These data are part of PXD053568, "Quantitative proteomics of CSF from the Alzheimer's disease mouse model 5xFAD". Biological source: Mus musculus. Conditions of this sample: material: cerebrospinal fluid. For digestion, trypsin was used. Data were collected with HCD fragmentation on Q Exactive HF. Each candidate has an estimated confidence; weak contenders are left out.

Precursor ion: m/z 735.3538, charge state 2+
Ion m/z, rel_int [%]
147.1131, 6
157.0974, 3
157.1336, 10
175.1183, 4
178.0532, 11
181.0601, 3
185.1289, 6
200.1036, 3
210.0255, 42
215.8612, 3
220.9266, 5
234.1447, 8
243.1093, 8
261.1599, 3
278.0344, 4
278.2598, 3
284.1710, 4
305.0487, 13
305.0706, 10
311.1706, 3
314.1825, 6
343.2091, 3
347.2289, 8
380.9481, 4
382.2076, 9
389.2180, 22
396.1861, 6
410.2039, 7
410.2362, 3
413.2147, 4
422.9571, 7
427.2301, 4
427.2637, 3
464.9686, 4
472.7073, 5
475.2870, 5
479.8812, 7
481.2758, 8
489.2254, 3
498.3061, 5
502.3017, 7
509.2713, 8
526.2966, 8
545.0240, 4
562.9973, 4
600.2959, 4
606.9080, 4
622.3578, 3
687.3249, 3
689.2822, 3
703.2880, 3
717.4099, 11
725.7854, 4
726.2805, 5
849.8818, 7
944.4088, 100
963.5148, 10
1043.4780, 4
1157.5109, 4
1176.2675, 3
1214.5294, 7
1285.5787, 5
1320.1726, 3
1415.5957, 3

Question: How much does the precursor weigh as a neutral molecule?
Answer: 1468.693 Da, the result of (m/z minus 1.00728) times 2.

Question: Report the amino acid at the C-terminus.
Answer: That is arginine (R).

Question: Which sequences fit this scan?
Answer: ALAGNVPC[Carbamidomethyl]SPC[Carbamidomethyl]PAR (confident)

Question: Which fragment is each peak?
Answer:
157.1336  a2
175.1183  y1
185.1289  b2
243.1093  int AGN
311.1706  int NVP
343.2091  y3
410.2039  b5-NH3
427.2301  b5
472.7073  y8(2+)
498.3061  a6
509.2713  b6-NH3
526.2966  b6
600.2959  y5
687.3249  y6
944.4088  y8
1043.4780  y9
1157.5109  y10
1285.5787  y12

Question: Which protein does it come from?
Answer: Ephrin type-B receptor 6 (Ephb6, O08644), residues 319 to 332; the same sequence is also encoded elsewhere (other genes: 1).

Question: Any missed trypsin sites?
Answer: No missed sites.

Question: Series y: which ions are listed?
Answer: y1, y3, y5, y6, y8, y9, y10 and y12.